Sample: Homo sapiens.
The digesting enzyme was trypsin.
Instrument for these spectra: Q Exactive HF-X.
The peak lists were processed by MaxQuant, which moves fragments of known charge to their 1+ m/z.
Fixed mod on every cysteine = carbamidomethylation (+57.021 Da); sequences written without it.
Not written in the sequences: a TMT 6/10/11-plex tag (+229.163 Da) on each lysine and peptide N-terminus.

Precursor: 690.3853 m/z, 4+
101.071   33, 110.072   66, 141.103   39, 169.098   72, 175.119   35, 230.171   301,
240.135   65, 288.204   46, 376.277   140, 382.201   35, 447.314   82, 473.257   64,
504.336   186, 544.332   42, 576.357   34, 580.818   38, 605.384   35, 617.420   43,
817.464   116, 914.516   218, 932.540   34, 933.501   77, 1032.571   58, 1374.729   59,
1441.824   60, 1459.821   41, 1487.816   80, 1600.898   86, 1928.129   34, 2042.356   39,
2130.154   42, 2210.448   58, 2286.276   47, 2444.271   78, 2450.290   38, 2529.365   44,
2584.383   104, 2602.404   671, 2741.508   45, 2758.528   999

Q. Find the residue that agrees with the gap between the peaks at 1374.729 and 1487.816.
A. Taking the difference yields 113.087, in agreement with leucine or isoleucine (L/I), residue mass 113.084.

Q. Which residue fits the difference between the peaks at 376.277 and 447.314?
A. With a residue mass of 71.037, alanine (A) matches the gap of 71.037.

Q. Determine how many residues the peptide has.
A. Peptide length = 18 residues.

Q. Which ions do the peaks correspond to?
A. Imm-Q 101.071, intact tag 230.171, y1 376.277, y2 447.314, b2 473.257, internal-KEG 544.332, y3 576.357, y6 932.540, b8 1374.729, y11 1441.824, a9 1459.821, b9 1487.816, b10 1600.898, y13 1928.129, y16 2286.276, precursor 2758.528

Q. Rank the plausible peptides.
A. QDTQEKEGILPERAEEAK, very high, 99%

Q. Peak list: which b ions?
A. b2, b8, b9 and b10.

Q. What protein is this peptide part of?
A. Alpha-endosulfine (ENSA, O43768), residues 19 to 36.

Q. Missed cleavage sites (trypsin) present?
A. 2, namely after K6 and R13.